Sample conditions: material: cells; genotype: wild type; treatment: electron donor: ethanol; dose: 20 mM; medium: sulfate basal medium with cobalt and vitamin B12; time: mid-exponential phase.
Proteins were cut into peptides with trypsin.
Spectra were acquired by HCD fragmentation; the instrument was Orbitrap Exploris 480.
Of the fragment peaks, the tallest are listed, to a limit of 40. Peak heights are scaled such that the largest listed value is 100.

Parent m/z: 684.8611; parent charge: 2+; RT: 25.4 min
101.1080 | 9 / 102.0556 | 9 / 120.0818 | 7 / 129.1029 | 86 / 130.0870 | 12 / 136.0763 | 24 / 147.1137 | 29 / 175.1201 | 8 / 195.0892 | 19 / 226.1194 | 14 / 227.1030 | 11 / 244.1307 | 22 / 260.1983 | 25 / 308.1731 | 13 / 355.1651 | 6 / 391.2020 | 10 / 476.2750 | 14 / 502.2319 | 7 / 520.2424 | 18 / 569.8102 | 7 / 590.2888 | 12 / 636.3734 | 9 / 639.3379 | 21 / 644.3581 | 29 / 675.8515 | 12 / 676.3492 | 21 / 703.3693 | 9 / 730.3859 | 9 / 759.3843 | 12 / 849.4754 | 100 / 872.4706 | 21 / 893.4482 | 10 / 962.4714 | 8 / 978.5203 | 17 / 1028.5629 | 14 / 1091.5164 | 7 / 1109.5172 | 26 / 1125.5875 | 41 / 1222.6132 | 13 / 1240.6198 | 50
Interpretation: KDFEPLYSELK
How sure: 0.99
Formula: C64H97N13O20
Calculated mass: 1367.6973 Da
Mass error: +7.6 ppm
Bonds covered: 8 of 10
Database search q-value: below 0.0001
Observed mass: 1367.708 Da
Stretches of unproven order: P5-L6, S8-E9
Interpreted peaks: a1 (101.1080); E immonium (102.0556); F immonium (120.0818); y1-H2O (129.1029); y1-NH3 (130.0870); Y immonium (136.0763); y1 (147.1137); b2-H2O (226.1194); b2-NH3 (227.1030); b2 (244.1307); y2 (260.1983); b3 (391.2020); y4 (476.2750); b4-H2O (502.2319); b4 (520.2424); int(PLYSE) (590.2888); y5 (639.3379); precursor-H2O 2+ (675.8515); precursor-NH3 2+ (676.3492); int(PLYSEL) (703.3693); b6 (730.3859); y7 (849.4754); b7 (893.4482); b8-H2O (962.4714); y8 (978.5203); b9-H2O (1091.5164); b9 (1109.5172); y9 (1125.5875); b10 (1222.6132); y10 (1240.6198)
Probably co-isolated: VNQGVIDPMAVAR, 2+, precursor 685.37. Ions: y1 (175.1201); y6 (644.3581); y7 (759.3843); y8 (872.4706); y10 (1028.5629)